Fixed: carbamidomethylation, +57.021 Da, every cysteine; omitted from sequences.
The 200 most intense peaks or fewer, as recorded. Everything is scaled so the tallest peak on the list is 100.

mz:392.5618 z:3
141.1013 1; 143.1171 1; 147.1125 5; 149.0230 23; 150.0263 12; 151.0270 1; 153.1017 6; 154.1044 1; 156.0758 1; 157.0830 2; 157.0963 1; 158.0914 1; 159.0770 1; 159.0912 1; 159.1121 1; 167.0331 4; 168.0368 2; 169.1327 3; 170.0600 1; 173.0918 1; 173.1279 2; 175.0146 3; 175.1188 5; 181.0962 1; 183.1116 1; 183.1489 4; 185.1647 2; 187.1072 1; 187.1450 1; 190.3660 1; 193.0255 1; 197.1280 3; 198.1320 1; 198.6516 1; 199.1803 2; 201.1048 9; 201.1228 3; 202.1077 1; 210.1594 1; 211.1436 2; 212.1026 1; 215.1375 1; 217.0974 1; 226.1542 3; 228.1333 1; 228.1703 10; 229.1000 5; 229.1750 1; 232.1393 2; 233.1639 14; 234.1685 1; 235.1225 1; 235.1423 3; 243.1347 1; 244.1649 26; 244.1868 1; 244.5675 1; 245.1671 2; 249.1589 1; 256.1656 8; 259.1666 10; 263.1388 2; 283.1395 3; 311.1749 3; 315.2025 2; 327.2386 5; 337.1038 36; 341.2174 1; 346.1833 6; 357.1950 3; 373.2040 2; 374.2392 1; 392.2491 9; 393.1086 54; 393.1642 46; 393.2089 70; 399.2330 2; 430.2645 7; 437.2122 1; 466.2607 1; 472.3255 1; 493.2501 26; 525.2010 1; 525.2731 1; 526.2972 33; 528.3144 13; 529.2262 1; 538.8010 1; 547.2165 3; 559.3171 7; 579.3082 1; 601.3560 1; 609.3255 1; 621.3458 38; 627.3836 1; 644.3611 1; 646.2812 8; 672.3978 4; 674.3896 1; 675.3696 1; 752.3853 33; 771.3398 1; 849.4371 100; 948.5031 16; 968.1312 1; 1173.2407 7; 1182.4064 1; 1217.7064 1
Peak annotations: y1 +R = 175.1188, y2 +G = 232.1393, y3 +N = 346.1833, y4 +F = 493.2501, y5 +K = 621.3458, y5²⁺ = 311.1749, y6 +M = 752.3853, y7 +P = 849.4371, y8 +V = 948.5031, y9²⁺ +K = 538.8010, b2 +VK = 228.1703, b3 +V = 327.2386, y1-NH3 = 158.0914, b2-H2O = 210.1594, b2-NH3 = 211.1436, internal VP-CO = 169.1327, internal VP = 197.1280, internal PM-CO = 201.1048, internal PM = 229.1000, internal PMK = 357.1950, internal VP 13C = 198.1320, internal PM-CO 13C = 202.1077, b2 13C = 229.1750
Interpretation: VKVPMKFNGR
Conf.: confident, 99%
Molecular formula: C53H90N16O12S
Calculated monoisotopic mass: 1174.6645 Da
Mass error: -0.8 ppm
Matched intensity: 37%
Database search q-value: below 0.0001
Protein match: Laminin subunit alpha-5 (LAMA5, O15230)
Location: 2733-2742
Species: Homo sapiens
Neutral mass: 1174.664 Da
Residues the ladder does not order: none

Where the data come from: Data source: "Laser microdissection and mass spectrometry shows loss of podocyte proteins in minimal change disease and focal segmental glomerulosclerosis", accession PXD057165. Taxonomy: Homo sapiens. Sample conditions: material: kidney glomeruli (laser-microdissected, FFPE biopsy); clinical group: membranous nephropathy. Proteins were digested with trypsin. Instrument: Q Exactive.